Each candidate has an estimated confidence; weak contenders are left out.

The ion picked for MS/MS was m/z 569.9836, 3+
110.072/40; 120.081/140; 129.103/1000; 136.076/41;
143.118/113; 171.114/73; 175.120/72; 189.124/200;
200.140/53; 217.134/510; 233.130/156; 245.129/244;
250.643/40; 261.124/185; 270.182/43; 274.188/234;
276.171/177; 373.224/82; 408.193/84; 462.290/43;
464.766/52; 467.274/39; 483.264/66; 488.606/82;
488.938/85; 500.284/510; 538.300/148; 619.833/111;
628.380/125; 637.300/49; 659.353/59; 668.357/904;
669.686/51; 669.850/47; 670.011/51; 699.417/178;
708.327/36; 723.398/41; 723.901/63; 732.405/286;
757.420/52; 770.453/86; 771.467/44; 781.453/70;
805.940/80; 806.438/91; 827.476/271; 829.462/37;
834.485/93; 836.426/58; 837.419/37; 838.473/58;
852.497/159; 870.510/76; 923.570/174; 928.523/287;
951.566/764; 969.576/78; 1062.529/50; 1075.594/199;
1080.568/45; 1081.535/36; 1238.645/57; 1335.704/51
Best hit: PFKPYFTGAAKPEVR (prob. 0.99)
Modifications: none
Molecular formula: C82H122N20O20
Mass error: +8.5 ppm
Explained intensity: 61%
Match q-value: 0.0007
Source protein: Alanine--tRNA ligase (alaS, A0A1M6ID53)
Residues the ladder does not order: P12-E13
Fragment ions: immonium F = 120.081; immonium Y = 136.076; y1+ = 175.120; int(AK) = 200.140; a2+ = 217.134; int(PY-CO) = 233.130; b2+ = 245.129; y4++ = 250.643; int(PY) = 261.124; y2+ = 274.188; int(FK) = 276.171; b3+ = 373.224; int(PYF) = 408.193; y9++ = 464.766; y13+++ = 488.606; y13+++ iso1 = 488.938; y4+ = 500.284; y10++ = 538.300; y11++ = 619.833; y5+ = 628.380; int(PYFTGA) = 637.300; y12-H2O++ = 659.353; y12++ = 668.357; y6+ = 699.417; y13-H2O++ = 723.398; y13-H2O++ iso1 = 723.901; y13++ = 732.405; y7+ = 770.453; y14++ = 805.940; y14++ iso1 = 806.438; y8+ = 827.476; y9+ = 928.523; y10+ = 1075.594; y12+ = 1335.704

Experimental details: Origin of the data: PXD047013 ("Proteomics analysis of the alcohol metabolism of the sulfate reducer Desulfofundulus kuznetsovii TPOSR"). Sample source (organism): Desulfofundulus sp. TPOSR. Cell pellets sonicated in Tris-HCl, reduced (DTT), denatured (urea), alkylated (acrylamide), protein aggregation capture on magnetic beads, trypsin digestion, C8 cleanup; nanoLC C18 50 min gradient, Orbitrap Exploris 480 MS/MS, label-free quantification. The sample: strain: TPOSR (DSM 110707); genome: GCF_011393055.1; material: cells; treatment: lactate (20 mM) as electron donor; time: mid-exponential phase. Digested with trypsin. Fragmentation by HCD; spectra measured on Orbitrap Exploris 480.